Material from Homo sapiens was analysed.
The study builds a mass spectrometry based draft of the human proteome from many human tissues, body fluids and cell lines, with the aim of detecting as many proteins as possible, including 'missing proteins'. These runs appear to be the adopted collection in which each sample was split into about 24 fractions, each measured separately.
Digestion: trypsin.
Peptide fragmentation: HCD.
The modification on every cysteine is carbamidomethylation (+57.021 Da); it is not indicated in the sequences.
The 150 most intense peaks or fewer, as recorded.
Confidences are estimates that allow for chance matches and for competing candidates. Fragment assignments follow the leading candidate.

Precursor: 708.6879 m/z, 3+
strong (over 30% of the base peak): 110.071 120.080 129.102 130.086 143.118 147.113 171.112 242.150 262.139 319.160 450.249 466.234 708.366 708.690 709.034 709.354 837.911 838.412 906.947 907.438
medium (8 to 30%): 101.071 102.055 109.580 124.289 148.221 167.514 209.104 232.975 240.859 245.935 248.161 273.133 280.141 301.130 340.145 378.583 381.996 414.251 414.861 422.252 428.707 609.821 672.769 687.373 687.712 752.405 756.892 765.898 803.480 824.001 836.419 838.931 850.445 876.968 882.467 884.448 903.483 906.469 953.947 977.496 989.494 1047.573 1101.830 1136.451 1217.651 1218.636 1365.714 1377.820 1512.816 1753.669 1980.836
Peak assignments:
- y1 +K, 147.113
- y2 +D, 262.139
- y3 +G, 319.160
- y4 +F, 466.234
- y13 2+, 837.911
- b2 +GL, 171.112
- b3 +A, 242.150
- b5 +AH, 450.249
- y1-H2O, 129.102
- y1-NH3, 130.086
- a2, 143.118
- a5, 422.252
- precursor 3+, 708.690
- internal-AH, 209.104
- internal-HY-CO, 273.133
- internal-AAH, 280.141
- internal-HY, 301.130
- immonium Q, 101.071
- immonium H, 110.071
- immonium F, 120.080
- y13 2+ isotope, 838.412
ID: GLAAHYFFPRQPCIFGDK - probable, 90%
Formula: C100H142N26O24S
Calculated monoisotopic mass: 2123.0411 Da
Mass error: +0.4 ppm
Protein match: AP-3 complex subunit beta-1 (AP3B1, O00203)
Protein's organism: Homo sapiens
Precursor neutral mass: 2123.042 Da
Stretches of unproven order: G1-L2, A4-H5, Y6-I14